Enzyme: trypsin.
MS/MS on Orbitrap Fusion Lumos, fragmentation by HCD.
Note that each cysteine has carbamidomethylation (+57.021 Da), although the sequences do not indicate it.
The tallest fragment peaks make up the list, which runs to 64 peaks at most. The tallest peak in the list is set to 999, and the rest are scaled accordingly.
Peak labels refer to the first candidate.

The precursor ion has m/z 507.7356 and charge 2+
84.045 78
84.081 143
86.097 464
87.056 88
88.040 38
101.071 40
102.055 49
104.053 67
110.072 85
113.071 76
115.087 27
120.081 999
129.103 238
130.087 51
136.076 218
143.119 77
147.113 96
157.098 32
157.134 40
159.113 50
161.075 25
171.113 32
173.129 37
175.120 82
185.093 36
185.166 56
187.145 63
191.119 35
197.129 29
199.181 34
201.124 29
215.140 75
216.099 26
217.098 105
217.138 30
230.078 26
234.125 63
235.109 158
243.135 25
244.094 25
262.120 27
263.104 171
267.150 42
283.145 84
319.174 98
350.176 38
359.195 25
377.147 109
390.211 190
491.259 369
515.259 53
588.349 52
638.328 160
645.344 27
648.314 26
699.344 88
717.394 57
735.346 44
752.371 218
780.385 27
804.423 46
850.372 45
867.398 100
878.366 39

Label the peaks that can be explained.
y1 = 175.12; y3 = 319.17; y4 = 390.21; y5 = 491.26; y6 = 638.33; y7 = 752.37; y8 = 867.40; b2 = 263.10; b3 = 377.15; y7-NH3 = 735.35; y8-NH3 = 850.37; a2 = 235.11; AGS internal = 216.10; DN internal = 230.08; NF-CO internal = 234.13; NF internal = 262.12; N immonium = 87.06; D immonium = 88.04; F immonium = 120.08

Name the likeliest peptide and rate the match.
FDNFTAGSR (confidence 99%)

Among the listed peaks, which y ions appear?
y1, y3, y4, y5, y6, y7 and y8.

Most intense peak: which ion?
The ion F immonium gives the peak at m/z 120.081; it corresponds to the immonium ion of phenylalanine.

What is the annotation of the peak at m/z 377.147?
The ion b3 accounts for m/z 377.147: the first 3 residues (FDN), charge 1+.